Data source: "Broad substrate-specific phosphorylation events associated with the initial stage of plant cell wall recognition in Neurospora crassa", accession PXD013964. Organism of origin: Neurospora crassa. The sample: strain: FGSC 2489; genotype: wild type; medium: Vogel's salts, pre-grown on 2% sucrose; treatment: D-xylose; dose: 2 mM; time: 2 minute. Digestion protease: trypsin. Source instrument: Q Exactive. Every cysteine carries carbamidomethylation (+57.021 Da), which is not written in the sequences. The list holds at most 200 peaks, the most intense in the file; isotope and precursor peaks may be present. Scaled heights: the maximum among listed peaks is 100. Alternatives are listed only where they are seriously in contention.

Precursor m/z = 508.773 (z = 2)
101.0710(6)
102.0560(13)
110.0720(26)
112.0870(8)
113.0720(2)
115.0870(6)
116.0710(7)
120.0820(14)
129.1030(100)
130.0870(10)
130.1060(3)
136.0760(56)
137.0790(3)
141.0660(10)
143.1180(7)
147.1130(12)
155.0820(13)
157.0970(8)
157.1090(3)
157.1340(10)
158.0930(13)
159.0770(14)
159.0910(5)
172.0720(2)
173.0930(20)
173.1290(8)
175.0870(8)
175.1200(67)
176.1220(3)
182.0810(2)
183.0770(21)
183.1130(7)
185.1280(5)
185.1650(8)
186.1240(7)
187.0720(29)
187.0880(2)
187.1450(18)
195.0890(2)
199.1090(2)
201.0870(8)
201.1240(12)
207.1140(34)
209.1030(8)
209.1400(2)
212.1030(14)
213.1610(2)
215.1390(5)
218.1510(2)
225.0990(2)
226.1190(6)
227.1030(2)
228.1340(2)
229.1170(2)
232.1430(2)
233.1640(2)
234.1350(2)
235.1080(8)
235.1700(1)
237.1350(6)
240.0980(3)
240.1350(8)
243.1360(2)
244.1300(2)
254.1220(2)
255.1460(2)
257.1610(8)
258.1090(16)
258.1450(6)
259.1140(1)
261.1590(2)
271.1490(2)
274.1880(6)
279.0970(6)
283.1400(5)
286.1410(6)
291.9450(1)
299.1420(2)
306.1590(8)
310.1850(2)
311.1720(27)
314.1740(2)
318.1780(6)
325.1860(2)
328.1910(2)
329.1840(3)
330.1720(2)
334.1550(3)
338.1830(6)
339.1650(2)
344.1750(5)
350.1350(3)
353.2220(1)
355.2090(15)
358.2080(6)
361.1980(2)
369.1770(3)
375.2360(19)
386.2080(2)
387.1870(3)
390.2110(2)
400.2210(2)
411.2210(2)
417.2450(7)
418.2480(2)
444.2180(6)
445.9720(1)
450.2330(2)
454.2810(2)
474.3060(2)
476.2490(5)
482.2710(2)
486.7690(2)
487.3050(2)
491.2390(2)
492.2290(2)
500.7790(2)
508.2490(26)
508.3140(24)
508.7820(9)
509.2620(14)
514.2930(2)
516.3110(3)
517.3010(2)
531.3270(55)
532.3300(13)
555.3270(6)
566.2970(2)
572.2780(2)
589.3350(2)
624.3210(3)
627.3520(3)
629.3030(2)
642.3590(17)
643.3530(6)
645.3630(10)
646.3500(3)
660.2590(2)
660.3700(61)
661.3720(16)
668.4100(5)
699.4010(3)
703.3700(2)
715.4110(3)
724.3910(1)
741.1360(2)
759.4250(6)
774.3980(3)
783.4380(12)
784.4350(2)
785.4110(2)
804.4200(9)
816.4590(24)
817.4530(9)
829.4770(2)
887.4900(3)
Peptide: EAGVEGVTVR 99%
Modifications: none | Elemental formula: C42H73N13O16 | Share of listed intensity explained: 34% | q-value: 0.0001 | Protein match: S-formylglutathione hydrolase (NCU00173, Q7RXB4) | Location: 329-338 | Protein's organism: Neurospora crassa | Measured neutral mass: 1015.531 Da
Fragment matches: 102.0560 = a1, 112.0870 = imm. R-NH3, 157.1090 = y1-H2O, 158.0930 = y1-NH3, 173.0930 = a2, 175.1200 = y1, 176.1220 = y1 isotope, 183.0770 = b2-H2O, 201.0870 = b2, 228.1340 = internal AGV, 240.0980 = b3-H2O, 240.1350 = internal GVT-H2O, 257.1610 = y2-NH3, 258.1090 = b3, 258.1450 = internal GVT, 259.1140 = b3 isotope, 274.1880 = y2, 286.1410 = internal GVE, 339.1650 = b4-H2O, 358.2080 = y3-NH3, 375.2360 = y3, 387.1870 = internal EGVT, 400.2210 = y8-NH3^2, 474.3060 = y4, 514.2930 = y5-NH3, 531.3270 = y5, 532.3300 = y5 isotope, 642.3590 = y6-H2O, 660.3700 = y6, 661.3720 = y6 isotope, 816.4590 = y8, 887.4900 = y9